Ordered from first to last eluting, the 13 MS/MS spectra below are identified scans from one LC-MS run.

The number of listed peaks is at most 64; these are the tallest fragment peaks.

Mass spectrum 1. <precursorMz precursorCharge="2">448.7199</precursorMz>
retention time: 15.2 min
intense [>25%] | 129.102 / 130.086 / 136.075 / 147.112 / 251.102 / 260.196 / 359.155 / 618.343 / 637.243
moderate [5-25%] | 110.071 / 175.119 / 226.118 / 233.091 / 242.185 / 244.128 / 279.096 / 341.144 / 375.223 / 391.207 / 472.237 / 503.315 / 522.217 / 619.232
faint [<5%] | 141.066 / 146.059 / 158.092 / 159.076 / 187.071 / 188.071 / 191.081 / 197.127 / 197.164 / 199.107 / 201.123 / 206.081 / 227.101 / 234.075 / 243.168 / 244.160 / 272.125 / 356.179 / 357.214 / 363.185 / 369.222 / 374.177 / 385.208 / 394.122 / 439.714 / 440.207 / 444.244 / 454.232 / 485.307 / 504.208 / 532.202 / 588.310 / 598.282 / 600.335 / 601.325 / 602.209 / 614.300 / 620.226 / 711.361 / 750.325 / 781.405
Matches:
* DYDKDLK 99%
Modified residues: none
Calculated mass: 895.4287 Da
Explained intensity: 82%
Peak annotations:
129.102 → y1-H2O
130.086 → y1-NH3
136.075 → Y immonium
147.112 → y1
242.185 → y2-H2O
243.168 → y2-NH3
244.128 → internal DK
251.102 → a2
260.196 → y2
279.096 → b2
357.214 → y3-H2O
359.155 → internal DKD
375.223 → y3
391.207 → y6(2+)
394.122 → b3
439.714 → precursor-H2O(2+)
440.207 → precursor-NH3(2+)
472.237 → internal DKDL
485.307 → y4-H2O
503.315 → y4
504.208 → b4-H2O
522.217 → b4
600.335 → y5-H2O
618.343 → y5
619.232 → b5-H2O
637.243 → b5
750.325 → b6
781.405 → y6

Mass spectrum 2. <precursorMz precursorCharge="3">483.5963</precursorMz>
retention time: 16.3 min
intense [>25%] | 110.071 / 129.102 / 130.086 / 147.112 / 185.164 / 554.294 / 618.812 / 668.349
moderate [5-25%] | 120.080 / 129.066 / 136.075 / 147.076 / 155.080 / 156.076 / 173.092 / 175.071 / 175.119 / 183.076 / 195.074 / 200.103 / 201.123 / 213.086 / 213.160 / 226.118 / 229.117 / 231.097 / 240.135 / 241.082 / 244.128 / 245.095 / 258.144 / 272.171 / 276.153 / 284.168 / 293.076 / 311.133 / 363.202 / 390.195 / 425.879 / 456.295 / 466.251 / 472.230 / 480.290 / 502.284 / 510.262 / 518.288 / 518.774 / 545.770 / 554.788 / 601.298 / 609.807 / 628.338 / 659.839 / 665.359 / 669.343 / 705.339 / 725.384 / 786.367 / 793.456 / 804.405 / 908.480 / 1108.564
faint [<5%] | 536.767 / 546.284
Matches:
* IVEAQDKFKNEK 99%
Modified residues: none
Calculated mass: 1447.7671 Da
Explained intensity: 63%
Peak annotations:
120.080 → F immonium
129.102 → y1-H2O
130.086 → y1-NH3
147.112 → y1
185.164 → a2
200.103 → internal AQ
201.123 → internal VE-CO
213.160 → b2
229.117 → internal VE
244.128 → internal DK
258.144 → y2-H2O
276.153 → y2
390.195 → y3
466.251 → b8(2+)
510.262 → y8-NH3(2+)
518.288 → y4
518.774 → y8(2+)
545.770 → y9-NH3(2+)
554.294 → y9(2+)
609.807 → y10-H2O(2+)
618.812 → y10(2+)
659.839 → y11-NH3(2+)
665.359 → y5
668.349 → y11(2+)
793.456 → y6
908.480 → y7

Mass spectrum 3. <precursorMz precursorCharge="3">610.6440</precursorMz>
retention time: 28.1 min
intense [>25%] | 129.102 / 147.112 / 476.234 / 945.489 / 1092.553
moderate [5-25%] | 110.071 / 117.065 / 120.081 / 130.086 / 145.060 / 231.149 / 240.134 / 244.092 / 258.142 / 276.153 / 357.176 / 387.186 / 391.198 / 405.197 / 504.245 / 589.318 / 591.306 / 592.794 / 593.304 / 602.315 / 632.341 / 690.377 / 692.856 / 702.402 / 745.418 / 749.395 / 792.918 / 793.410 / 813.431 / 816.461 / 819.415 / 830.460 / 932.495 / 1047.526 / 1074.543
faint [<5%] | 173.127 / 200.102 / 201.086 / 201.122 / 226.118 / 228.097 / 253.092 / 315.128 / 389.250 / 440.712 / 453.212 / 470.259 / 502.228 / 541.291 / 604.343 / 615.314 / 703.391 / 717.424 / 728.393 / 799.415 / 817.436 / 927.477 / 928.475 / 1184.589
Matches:
* SGTSISIHDIEVSDNKK 99%
Modified residues: none
Calculated mass: 1828.9167 Da
Explained intensity: 37%
Peak annotations:
110.071 → H immonium
117.065 → a2
129.102 → y1-H2O
130.086 → y1-NH3
145.060 → b2
147.112 → y1
228.097 → b3-H2O
315.128 → b4-H2O
389.250 → y3
440.712 → b9-H2O(2+)
591.306 → y5
592.794 → y10(2+)
690.377 → y6
692.856 → y12(2+)
749.395 → y13(2+)
792.918 → y14(2+)
819.415 → y7
932.495 → y8
1047.526 → y9
1184.589 → y10

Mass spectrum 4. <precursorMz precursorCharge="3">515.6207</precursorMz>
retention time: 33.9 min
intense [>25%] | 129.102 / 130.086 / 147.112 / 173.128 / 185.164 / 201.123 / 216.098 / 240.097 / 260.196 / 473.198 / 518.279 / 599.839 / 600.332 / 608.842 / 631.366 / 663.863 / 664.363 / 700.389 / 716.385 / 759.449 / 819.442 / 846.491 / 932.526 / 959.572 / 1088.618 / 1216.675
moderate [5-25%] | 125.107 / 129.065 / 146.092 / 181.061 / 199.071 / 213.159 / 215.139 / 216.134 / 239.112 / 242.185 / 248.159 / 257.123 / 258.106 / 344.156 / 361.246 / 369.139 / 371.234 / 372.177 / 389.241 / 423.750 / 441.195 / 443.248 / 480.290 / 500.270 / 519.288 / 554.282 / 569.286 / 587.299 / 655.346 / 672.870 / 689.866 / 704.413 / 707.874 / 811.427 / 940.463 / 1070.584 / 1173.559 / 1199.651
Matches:
* LSQQEISKIEELK 99%
Modified residues: none
Calculated mass: 1543.8457 Da
Explained intensity: 70%
Peak annotations:
129.102 → y1-H2O
130.086 → y1-NH3
147.112 → y1
173.128 → a2
201.123 → b2
216.098 → internal SQ
216.134 → internal SK
240.097 → internal QE-H2O
242.185 → y2-H2O
257.123 → internal QQ
258.106 → internal QE
260.196 → y2
344.156 → internal SQQ
372.177 → internal IEE
389.241 → y3
423.750 → y7(2+)
473.198 → internal SQQE
480.290 → y8(2+)
500.270 → y4-H2O
518.279 → y4
599.839 → y10-H2O(2+)
600.332 → y10-NH3(2+)
608.842 → y10(2+)
631.366 → y5
663.863 → y11-H2O(2+)
664.363 → y11-NH3(2+)
672.870 → y11(2+)
707.874 → y12-NH3(2+)
716.385 → y12(2+)
846.491 → y7
959.572 → y8
1088.618 → y9
1199.651 → y10-NH3
1216.675 → y10
Further peaks fit a co-eluting peptide: VLDELTLTK, 2+, precursor 516.30. Ions: b2 213.159, y2 248.159, y3 361.246, y6 704.413, y7 819.442, y8 932.526

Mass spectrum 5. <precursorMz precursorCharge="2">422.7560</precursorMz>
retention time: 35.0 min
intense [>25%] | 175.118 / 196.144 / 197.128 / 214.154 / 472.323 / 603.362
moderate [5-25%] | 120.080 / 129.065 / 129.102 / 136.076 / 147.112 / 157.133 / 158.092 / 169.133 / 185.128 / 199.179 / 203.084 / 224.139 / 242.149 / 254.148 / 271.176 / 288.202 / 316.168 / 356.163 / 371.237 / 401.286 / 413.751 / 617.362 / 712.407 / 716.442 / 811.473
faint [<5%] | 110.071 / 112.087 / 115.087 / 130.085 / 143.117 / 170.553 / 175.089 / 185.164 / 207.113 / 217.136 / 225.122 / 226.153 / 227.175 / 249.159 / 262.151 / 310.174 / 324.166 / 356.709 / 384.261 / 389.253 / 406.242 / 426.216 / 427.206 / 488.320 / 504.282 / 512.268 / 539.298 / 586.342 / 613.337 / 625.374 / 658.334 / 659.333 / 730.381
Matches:
* QIMAILR 99%
Modified residues: none
Calculated mass: 843.5000 Da
Explained intensity: 63%
Peak annotations:
112.087 → R-NH3 immonium
157.133 → internal AI-CO
158.092 → y1-NH3
175.089 → internal MA-CO
175.118 → y1
185.128 → internal AI
199.179 → internal IL-CO
203.084 → internal MA
214.154 → a2
224.139 → b2-H2O
225.122 → b2-NH3
227.175 → internal IL
242.149 → b2
271.176 → y2-NH3
288.202 → y2
316.168 → internal IMA
356.163 → b3-NH3
384.261 → y3-NH3
401.286 → y3
413.751 → precursor-H2O(2+)
426.216 → b4-H2O
472.323 → y4
539.298 → b5-H2O
603.362 → y5
716.442 → y6

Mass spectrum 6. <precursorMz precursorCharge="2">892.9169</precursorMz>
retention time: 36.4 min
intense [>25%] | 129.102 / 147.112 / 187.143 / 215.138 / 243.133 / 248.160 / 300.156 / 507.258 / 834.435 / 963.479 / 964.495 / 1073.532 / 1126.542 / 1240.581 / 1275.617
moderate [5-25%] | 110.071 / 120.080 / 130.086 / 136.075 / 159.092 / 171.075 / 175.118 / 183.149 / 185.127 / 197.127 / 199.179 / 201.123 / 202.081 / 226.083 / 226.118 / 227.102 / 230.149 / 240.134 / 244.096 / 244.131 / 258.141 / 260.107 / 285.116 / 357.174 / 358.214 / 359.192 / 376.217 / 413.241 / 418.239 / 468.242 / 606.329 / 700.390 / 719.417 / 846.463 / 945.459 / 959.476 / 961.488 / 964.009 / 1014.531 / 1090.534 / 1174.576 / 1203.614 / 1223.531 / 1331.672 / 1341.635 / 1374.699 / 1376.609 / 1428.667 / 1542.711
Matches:
* LENSTNYEDLVMQTK 99%
Modified residues: none
Calculated mass: 1783.8298 Da
Explained intensity: 53%
Peak annotations:
129.102 → y1-H2O
130.086 → y1-NH3
136.075 → Y immonium
147.112 → y1
202.081 → internal NS
215.138 → a2
230.149 → y2-H2O
243.133 → b2
248.160 → y2
260.107 → internal MQ
357.174 → b3
359.192 → y3-NH3
376.217 → y3
507.258 → y4
606.329 → y5
719.417 → y6
834.435 → y7
945.459 → y8-H2O
963.479 → y8
1126.542 → y9
1240.581 → y10
1341.635 → y11
1428.667 → y12
1542.711 → y13

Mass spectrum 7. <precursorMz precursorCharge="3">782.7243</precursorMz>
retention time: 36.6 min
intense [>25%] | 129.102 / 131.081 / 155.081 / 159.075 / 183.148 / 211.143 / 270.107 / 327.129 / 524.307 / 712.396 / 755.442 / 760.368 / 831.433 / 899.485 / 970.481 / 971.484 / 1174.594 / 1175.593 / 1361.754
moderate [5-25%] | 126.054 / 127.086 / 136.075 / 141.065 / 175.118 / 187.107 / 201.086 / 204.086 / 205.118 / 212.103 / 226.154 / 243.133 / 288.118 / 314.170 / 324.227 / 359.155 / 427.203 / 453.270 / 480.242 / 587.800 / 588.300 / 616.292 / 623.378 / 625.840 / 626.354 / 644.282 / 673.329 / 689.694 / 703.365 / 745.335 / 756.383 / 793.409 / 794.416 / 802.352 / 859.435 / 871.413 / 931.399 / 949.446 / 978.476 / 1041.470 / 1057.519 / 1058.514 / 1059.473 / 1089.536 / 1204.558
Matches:
* KPSLGGYQPTLDTEVSFVHDR 90%
Modified residues: none
Calculated mass: 2345.1652 Da
Explained intensity: 17%
Peak annotations:
136.075 → Y immonium
175.118 → y1
226.154 → b2
427.203 → y3
673.329 → y5
703.365 → b7
760.368 → y6
831.433 → b8
859.435 → y7
970.481 → y8-H2O
971.484 → y8-H2O+i
1089.536 → y9
1204.558 → y10

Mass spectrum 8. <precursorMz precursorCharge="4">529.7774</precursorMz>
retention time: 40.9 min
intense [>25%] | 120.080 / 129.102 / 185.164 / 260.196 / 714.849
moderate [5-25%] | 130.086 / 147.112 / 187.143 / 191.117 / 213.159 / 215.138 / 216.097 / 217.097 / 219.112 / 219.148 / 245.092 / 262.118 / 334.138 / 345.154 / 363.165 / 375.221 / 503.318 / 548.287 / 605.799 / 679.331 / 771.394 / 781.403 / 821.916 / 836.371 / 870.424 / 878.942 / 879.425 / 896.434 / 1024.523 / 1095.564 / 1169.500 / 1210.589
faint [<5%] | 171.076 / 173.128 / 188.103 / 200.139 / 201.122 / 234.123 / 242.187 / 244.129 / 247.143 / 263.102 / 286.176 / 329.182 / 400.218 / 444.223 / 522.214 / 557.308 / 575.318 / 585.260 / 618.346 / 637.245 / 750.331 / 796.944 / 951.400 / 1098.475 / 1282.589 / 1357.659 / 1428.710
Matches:
* IVFNTLAFDAKDYDKDLK 99%
Modified residues: none
Calculated mass: 2115.0888 Da
Explained intensity: 89%
Peak annotations:
120.080 → F immonium
129.102 → y1-H2O
130.086 → y1-NH3
147.112 → y1
185.164 → a2
187.143 → internal TL-CO
188.103 → internal NT-CO
191.117 → internal AF-CO
200.139 → internal AK
213.159 → b2
215.138 → internal TL
216.097 → internal NT
219.112 → internal AF
219.148 → internal VF-CO
234.123 → internal FN-CO
242.187 → y2-H2O
244.129 → internal KD
247.143 → internal VF
260.196 → y2
262.118 → internal FN
263.102 → internal FD
286.176 → internal TLA
329.182 → internal NTL
334.138 → internal AFD
345.154 → internal FNT-H2O
363.165 → internal FNT
375.221 → y3
400.218 → internal NTLA
503.318 → y4
522.214 → internal KDYD
548.287 → y9(2+)
557.308 → b5-H2O
575.318 → b5
605.799 → y10(2+)
618.346 → y5
679.331 → y11(2+)
714.849 → y12(2+)
771.394 → y13(2+)
781.403 → y6
821.916 → y14(2+)
870.424 → y15-NH3(2+)
878.942 → y15(2+)
896.434 → y7
1024.523 → y8
1095.564 → y9
1210.589 → y10
1357.659 → y11
1428.710 → y12

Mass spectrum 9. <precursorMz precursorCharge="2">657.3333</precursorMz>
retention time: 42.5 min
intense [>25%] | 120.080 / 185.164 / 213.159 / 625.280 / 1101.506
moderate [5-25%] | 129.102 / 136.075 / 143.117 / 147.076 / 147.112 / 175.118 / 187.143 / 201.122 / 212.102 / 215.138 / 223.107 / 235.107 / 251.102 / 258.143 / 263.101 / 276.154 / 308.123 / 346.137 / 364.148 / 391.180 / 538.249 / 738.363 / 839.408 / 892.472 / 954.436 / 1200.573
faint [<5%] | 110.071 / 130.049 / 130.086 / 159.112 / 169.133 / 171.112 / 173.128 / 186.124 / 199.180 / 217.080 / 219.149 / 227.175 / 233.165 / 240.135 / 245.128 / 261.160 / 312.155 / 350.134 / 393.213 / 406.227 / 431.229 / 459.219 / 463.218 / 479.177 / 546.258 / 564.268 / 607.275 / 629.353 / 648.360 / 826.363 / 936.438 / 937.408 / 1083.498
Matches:
* IVFDTISFDEK 99%
Modified residues: none
Calculated mass: 1312.6551 Da
Explained intensity: 73%
Peak annotations:
120.080 → F immonium
129.102 → y1-H2O
130.086 → y1-NH3
147.112 → y1
173.128 → internal IS-CO
185.164 → a2
187.143 → internal TI-CO
201.122 → internal IS
213.159 → b2
215.138 → internal TI
217.080 → internal DT
235.107 → internal SF
258.143 → y2-H2O
263.101 → internal FD
276.154 → y2
346.137 → internal FDT-H2O
350.134 → internal SFD
364.148 → internal FDT
391.180 → y3
463.218 → internal VFDT
479.177 → internal SFDE
538.249 → y4
607.275 → y5-H2O
625.280 → y5
738.363 → y6
839.408 → y7
937.408 → y8-NH3
954.436 → y8
1083.498 → y9-H2O
1101.506 → y9
1200.573 → y10

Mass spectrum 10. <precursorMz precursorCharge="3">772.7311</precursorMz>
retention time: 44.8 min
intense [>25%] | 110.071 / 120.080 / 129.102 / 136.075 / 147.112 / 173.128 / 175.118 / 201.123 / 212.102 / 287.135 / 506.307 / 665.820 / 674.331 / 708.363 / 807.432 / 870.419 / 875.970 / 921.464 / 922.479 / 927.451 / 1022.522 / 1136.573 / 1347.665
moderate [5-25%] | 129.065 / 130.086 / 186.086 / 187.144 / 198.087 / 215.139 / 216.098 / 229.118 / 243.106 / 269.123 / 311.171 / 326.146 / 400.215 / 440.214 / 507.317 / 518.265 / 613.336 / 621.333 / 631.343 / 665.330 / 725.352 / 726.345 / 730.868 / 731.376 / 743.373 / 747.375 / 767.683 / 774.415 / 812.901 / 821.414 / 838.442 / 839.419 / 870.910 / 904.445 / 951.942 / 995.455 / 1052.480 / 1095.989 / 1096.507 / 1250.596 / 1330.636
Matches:
* ANTLQNTILPNNTNVSDFAIR 99%
Modified residues: none
Calculated mass: 2315.1870 Da
Explained intensity: 58%
Peak annotations:
120.080 → F immonium
175.118 → y1
186.086 → b2
187.144 → internal TL-CO
198.087 → internal NT-H2O
212.102 → internal PN
215.139 → internal TL
216.098 → internal NT
243.106 → internal QN
269.123 → b3-H2O
287.135 → b3
311.171 → y5(2+)
326.146 → internal PNN
400.215 → b4
506.307 → y4
621.333 → y5
665.330 → y12-H2O(2+)
665.820 → y12-NH3(2+)
674.331 → y12(2+)
708.363 → y6
725.352 → b7-H2O
726.345 → b7-NH3
730.868 → y13(2+)
743.373 → b7
807.432 → y7
838.442 → b8-H2O
839.419 → b8-NH3
904.445 → y8-NH3
921.464 → y8
1022.522 → y9
1136.573 → y10
1250.596 → y11
1330.636 → y12-NH3
1347.665 → y12

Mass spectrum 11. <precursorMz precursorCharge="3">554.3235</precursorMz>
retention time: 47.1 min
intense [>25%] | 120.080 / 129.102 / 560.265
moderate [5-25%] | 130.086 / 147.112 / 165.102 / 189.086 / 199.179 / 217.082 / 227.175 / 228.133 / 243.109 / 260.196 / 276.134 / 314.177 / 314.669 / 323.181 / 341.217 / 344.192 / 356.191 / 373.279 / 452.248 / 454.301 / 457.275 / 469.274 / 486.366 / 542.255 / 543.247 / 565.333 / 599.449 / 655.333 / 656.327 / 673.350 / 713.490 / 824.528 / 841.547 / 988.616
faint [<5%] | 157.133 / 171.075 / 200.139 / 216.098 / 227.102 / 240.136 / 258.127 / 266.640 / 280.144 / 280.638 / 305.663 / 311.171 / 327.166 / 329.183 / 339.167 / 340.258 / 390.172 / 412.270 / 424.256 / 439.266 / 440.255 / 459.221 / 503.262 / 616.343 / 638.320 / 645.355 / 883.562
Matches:
* SEKNTLFQNLILIK 99%
Modified residues: none
Calculated mass: 1659.9560 Da
Explained intensity: 81%
Peak annotations:
120.080 → F immonium
129.102 → y1-H2O
130.086 → y1-NH3
147.112 → y1
189.086 → a2
199.179 → internal LI-CO
200.139 → internal NL-CO
216.098 → internal NT
217.082 → b2
227.175 → internal LI
228.133 → internal NL
243.109 → internal QN
260.196 → y2
276.134 → internal FQ
280.638 → b5(2+)
311.171 → internal NTL-H2O
327.166 → b3-H2O
329.183 → internal NTL
340.258 → internal LIL
341.217 → internal NLI
344.192 → internal KNT
356.191 → internal QNL
373.279 → y3
454.301 → internal NLIL
457.275 → internal KNTL
459.221 → b4
469.274 → internal QNLI
486.366 → y4
503.262 → internal LFQN
542.255 → b5-H2O
560.265 → b5
599.449 → y5
645.355 → a6
655.333 → b6-H2O
656.327 → b6-NH3
673.350 → b6
713.490 → y6
824.528 → y7-NH3
841.547 → y7
988.616 → y8

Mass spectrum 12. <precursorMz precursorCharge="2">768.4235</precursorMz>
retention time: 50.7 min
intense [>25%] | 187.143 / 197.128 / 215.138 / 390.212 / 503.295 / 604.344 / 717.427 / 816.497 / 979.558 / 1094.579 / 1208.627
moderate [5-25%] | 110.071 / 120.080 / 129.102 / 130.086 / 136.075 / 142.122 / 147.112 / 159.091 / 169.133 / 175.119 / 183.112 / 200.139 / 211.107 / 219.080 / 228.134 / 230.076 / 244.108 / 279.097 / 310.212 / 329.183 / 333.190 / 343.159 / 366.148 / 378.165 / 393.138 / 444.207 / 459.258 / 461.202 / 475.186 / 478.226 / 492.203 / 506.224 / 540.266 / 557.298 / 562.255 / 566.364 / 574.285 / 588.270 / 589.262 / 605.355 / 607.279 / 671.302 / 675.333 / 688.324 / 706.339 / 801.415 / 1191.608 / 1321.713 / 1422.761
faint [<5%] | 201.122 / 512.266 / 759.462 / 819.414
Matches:
* ITLNDYVITIGWK 99%
Modified residues: none
Calculated mass: 1534.8395 Da
Explained intensity: 79%
Peak annotations:
129.102 → y1-H2O
130.086 → y1-NH3
136.075 → Y immonium
147.112 → y1
159.091 → W immonium
187.143 → a2
197.128 → b2-H2O
200.139 → internal LN-CO
215.138 → b2
228.134 → internal LN
230.076 → internal ND
244.108 → internal GW
279.097 → internal DY
310.212 → b3-H2O
329.183 → internal TLN
333.190 → y2
343.159 → internal LND
378.165 → internal DYV
390.212 → y3
393.138 → internal NDY
444.207 → internal TLND
503.295 → y4
506.224 → internal LNDY
540.266 → b5-NH3
557.298 → b5
604.344 → y5
717.427 → y6
801.415 → b7-H2O
816.497 → y7
819.414 → b7
979.558 → y8
1094.579 → y9
1191.608 → y10-NH3
1208.627 → y10
1321.713 → y11
1422.761 → y12

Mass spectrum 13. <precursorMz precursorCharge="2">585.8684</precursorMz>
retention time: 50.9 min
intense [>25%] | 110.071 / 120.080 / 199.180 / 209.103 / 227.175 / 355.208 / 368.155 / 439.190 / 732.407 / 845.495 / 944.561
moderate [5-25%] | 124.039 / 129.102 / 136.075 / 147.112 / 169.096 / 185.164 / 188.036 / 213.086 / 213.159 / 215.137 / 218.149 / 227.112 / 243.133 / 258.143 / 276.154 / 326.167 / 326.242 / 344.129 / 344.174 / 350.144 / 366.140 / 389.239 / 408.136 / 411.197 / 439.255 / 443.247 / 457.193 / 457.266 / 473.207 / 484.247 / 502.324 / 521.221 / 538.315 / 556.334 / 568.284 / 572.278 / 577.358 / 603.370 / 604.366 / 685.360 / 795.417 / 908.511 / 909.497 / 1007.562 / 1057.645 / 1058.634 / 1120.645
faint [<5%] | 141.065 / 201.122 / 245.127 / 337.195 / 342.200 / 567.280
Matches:
* ILVLETLLEK 99%
Modified residues: none
Calculated mass: 1169.7271 Da
Explained intensity: 41%
Peak annotations:
129.102 → y1-H2O
147.112 → y1
199.180 → a2
227.175 → b2
258.143 → y2-H2O
276.154 → y2
326.242 → b3
342.200 → internal VLE
389.239 → y3
443.247 → internal VLET
457.266 → internal LETL
502.324 → y4
577.358 → precursor-NH3(2+)
603.370 → y5
732.407 → y6
845.495 → y7
944.561 → y8
1057.645 → y9

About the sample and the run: For digestion, trypsin was used. The instrument was Orbitrap Exploris 480, and the fragmentation method was HCD.